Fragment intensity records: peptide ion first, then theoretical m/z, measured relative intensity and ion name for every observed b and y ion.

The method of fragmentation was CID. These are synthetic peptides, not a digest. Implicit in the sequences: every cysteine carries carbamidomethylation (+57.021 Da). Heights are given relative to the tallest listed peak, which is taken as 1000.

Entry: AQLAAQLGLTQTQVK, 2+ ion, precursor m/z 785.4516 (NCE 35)
    246.181|20 (y2)
    313.187|77 (b3)
    374.240|44 (y3)
    384.224|81 (b4)
    409.243|17 (y7^2)
    455.261|92 (b5)
    475.287|212 (y4)
    494.295|11 (y9^2)
    558.325|20 (y10^2)
    583.320|155 (b6)
    603.346|224 (y5)
    629.362|38 (y12^2)
    685.904|207 (y13^2)
    696.404|588 (b7)
    704.394|467 (y6)
    753.425|37 (b8)
    817.478|224 (y7)
    866.509|304 (b9)
    874.499|1000 (y8)
    967.557|306 (b10)
    987.583|414 (y9)
    1095.616|230 (b11)
    1115.642|234 (y10)
    1186.679|257 (y11)
    1196.663|102 (b12)
    1257.716|162 (y12)
    1324.722|111 (b13)
    1370.800|71 (y13)
    1423.790|227 (b14)

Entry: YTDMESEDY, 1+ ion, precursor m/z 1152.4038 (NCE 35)
    380.145|47 (b3)
    426.151|2 (y3)
    511.186|42 (b4)
    513.183|20 (y4)
    640.228|384 (b5)
    642.225|62 (y5)
    727.260|130 (b6)
    773.266|61 (y6)
    856.303|432 (b7)
    888.293|53 (y7)
    971.330|1000 (b8)
    989.340|23 (y8)

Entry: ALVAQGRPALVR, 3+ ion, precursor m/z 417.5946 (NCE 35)
    175.119|1 (y1)
    185.128|92 (b2)
    274.187|1 (y2)
    278.184|16 (y5^2)
    284.197|39 (b3)
    348.711|61 (b7^2)
    355.234|13 (b4)
    356.235|94 (y6^2)
    384.746|55 (y7^2)
    387.271|2 (y3)
    397.238|2 (b8^2)
    432.756|1 (b9^2)
    448.775|59 (y8^2)
    458.309|2 (y4)
    483.293|11 (b5)
    484.293|300 (y9^2)
    489.298|1 (b10^2)
    533.828|1000 (y10^2)
    538.832|1 (b11^2)
    540.314|1 (b6)
    555.361|41 (y5)
    590.370|8 (y11^2)
    696.415|7 (b7)
    711.462|1 (y6)
    793.468|1 (b8)

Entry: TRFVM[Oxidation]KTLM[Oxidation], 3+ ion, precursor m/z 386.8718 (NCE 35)
    166.053|401 (y1)
    203.116|37 (b3^2)
    252.650|86 (b4^2)
    254.644|17 (y4^2)
    258.156|218 (b2)
    279.137|97 (y2)
    326.168|340 (b5^2)
    328.161|318 (y5^2)
    377.696|290 (y6^2)
    390.215|4 (b6^2)
    405.224|410 (b3)
    440.739|148 (b7^2)
    451.230|242 (y7^2)
    497.281|1000 (b8^2)
    504.293|415 (b4)
    508.280|705 (y4)
    529.280|192 (y8^2)
    651.328|132 (b5)
    655.315|668 (y5)
    754.384|5 (y6)
    779.423|23 (b6)

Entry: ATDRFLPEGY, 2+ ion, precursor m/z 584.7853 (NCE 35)
    173.092|2 (b2)
    182.081|13 (y1)
    239.103|41 (y2)
    288.119|1 (b3)
    352.690|1 (b6^2)
    368.145|6 (y3)
    401.216|11 (b7^2)
    444.220|18 (b4)
    465.198|962 (y4)
    494.248|106 (b9^2)
    549.267|2 (y9^2)
    578.282|21 (y5)
    591.289|11 (b5)
    704.373|1000 (b6)
    725.350|5 (y6)
    801.425|13 (b7)
    881.452|3 (y7)
    930.468|106 (b8)
    987.489|49 (b9)
    996.479|11 (y8)
    1097.526|1 (y9)

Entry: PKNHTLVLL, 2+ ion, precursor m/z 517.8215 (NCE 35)
    226.155|10 (b2)
    239.132|1 (b4^2)
    245.186|94 (y2)
    289.656|2 (b5^2)
    340.198|5 (b3)
    344.254|15 (y3)
    346.198|11 (b6^2)
    348.226|2 (y6^2)
    395.732|95 (b7^2)
    405.248|13 (y7^2)
    452.274|1000 (b8^2)
    457.338|11 (y4)
    469.295|13 (y8^2)
    477.257|22 (b4)
    558.386|8 (y5)
    578.305|13 (b5)
    691.389|46 (b6)
    695.445|7 (y6)
    790.457|152 (b7)
    809.488|16 (y7)
    903.541|45 (b8)
    937.583|2 (y8)

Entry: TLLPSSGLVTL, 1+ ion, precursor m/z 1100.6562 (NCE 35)
    328.223|2 (b3)
    332.218|1 (y3)
    425.276|4 (b4)
    445.302|1 (y4)
    502.324|2 (y5)
    512.308|8 (b5)
    589.356|28 (y6)
    599.340|24 (b6)
    656.361|43 (b7)
    676.388|6 (y7)
    769.445|189 (b8)
    773.440|1000 (y8)
    868.514|762 (b9)
    886.524|303 (y9)
    969.562|349 (b10)
    999.608|1 (y10)

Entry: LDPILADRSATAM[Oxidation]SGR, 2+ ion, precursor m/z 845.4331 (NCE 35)
    319.172|43 (y3)
    326.171|29 (b3)
    398.685|8 (y8^2)
    439.255|58 (b4)
    466.208|26 (y4)
    476.735|1000 (y9^2)
    491.272|10 (b9^2)
    526.790|15 (b10^2)
    534.249|40 (y10^2)
    537.245|23 (y5)
    552.339|60 (b5)
    577.314|15 (b11^2)
    612.833|45 (b12^2)
    623.376|72 (b6)
    626.309|54 (y12^2)
    638.293|53 (y6)
    682.851|35 (y13^2)
    686.350|36 (b13^2)
    709.330|136 (y7)
    729.867|24 (b14^2)
    738.403|315 (b7)
    796.362|172 (y8)
    894.504|75 (b8)
    952.463|342 (y9)
    981.536|35 (b9)
    1052.573|48 (b10)
    1067.490|9 (y10)
    1138.527|21 (y11)
    1153.621|40 (b11)
    1224.658|44 (b12)
    1251.611|11 (y12)
    1364.695|2 (y13)
    1371.694|37 (b13)
    1458.726|15 (b14)
    1461.748|3 (y14)
    1515.747|48 (b15)

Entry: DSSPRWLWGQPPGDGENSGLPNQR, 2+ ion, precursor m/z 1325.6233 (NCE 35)
    417.220|1 (y3)
    514.273|23 (y4)
    543.252|9 (b5)
    622.287|1 (y12^2)
    627.357|7 (y5)
    684.379|15 (y6)
    704.344|1 (b12^2)
    719.339|4 (y14^2)
    729.331|3 (b6)
    771.411|11 (y7)
    783.369|1 (y15^2)
    790.368|1 (b14^2)
    842.416|6 (b7)
    883.400|2 (b16^2)
    885.454|85 (y8)
    940.422|3 (b17^2)
    983.938|2 (b18^2)
    1012.448|3 (b19^2)
    1014.496|5 (y9)
    1028.495|11 (b8)
    1054.501|80 (y19^2)
    1071.518|903 (y10)
    1085.516|15 (b9)
    1117.517|2 (b21^2)
    1132.551|4 (y20^2)
    1174.538|1 (b22^2)
    1181.078|54 (y21^2)
    1186.545|28 (y11)
    1213.575|80 (b10)
    1224.594|29 (y22^2)
    1238.568|2 (b23^2)
    1243.566|26 (y12)
    1268.110|1000 (y23^2)
    1310.628|18 (b11)